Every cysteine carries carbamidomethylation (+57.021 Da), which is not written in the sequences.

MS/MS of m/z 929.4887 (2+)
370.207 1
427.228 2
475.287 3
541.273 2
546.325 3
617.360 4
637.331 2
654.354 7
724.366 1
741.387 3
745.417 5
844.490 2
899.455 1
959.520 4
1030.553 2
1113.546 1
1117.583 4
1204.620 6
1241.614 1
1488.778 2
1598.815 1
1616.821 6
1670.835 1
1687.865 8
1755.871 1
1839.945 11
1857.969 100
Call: AVAQGNLSSADVQAAK(hib)NK (0.90)
Chemical formula: C77H132N24O29
Calculated mass: 1856.9592 Da
Matched intensity: 93%
Bonds covered: 14 of 17
Protein match: Cytochrome b-c1 complex subunit 2, mitochondrial (Uqcrc2, Q9DB77)
Position in protein: 360-377
Observed mass: 1856.963 Da
Stretches of unproven order: A1-V2, K16-K18
Peak identities: 370.207 -> b4+ | 427.228 -> b5+ | 475.287 -> y3+ | 541.273 -> b6+ | 546.325 -> y4+ | 617.360 -> y5+ | 637.331 -> b7-NH3+ | 654.354 -> b7+ | 724.366 -> b8-NH3+ | 741.387 -> b8+ | 745.417 -> y6+ | 844.490 -> y7+ | 899.455 -> b10+ | 959.520 -> y8+ | 1030.553 -> y9+ | 1113.546 -> b12+ | 1117.583 -> y10+ | 1204.620 -> y11+ | 1241.614 -> b13+ | 1488.778 -> y14+ | 1598.815 -> y15-H2O+ | 1616.821 -> y15+ | 1670.835 -> y16-NH3+ | 1687.865 -> y16+ | 1857.969 -> p+

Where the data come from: organism=Mus musculus. The study asks whether protein lactylation drives the transition from acute kidney injury to chronic kidney disease in mice. Severe and moderate ischemic AKI models (35 or 25 min bilateral renal ischemia) were compared, and the lactylome of kidney tissue was profiled over time after injury. Conditions of this sample: material: kidney. Digest: trypsin. The instrument in this experiment was timsTOF Pro. These are deconvoluted peaks, so an ion of higher charge, the precursor included, can appear at its 1+ m/z.